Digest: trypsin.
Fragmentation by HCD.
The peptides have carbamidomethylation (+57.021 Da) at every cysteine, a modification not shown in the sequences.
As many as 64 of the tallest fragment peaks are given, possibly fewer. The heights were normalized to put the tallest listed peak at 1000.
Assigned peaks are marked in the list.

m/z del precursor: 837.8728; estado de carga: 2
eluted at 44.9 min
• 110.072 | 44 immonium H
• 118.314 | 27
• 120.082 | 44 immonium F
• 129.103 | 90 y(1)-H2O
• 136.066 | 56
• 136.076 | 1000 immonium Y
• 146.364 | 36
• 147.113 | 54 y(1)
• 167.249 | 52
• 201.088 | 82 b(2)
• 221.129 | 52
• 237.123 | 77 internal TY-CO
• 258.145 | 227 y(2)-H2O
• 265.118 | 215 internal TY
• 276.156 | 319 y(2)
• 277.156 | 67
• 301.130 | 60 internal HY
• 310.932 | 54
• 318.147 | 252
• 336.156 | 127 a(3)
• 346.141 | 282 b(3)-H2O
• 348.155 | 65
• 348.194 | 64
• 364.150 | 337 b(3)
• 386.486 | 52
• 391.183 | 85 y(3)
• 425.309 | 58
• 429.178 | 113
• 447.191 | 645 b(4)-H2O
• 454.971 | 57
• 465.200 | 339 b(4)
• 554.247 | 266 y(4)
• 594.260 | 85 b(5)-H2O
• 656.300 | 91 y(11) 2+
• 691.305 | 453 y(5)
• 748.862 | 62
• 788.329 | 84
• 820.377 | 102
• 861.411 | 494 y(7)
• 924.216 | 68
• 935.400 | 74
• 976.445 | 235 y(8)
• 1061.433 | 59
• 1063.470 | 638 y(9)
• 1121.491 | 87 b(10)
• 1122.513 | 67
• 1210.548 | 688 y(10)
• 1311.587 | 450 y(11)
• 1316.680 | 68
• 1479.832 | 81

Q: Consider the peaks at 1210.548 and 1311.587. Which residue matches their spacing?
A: Observed 101.039, residue mass 101.048, matched to threonine (T).

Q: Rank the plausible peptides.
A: (ac)-GTYTFSDGLHYDEK
Reliability: confident

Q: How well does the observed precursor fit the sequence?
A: The deviation from the calculated m/z of 837.8677 is +6.0 ppm.

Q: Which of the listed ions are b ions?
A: b2, b3, b4 and b10.

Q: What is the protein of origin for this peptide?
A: MORN repeat-containing protein 5 (MORN5, Q5VZ52), residues 66 to 79.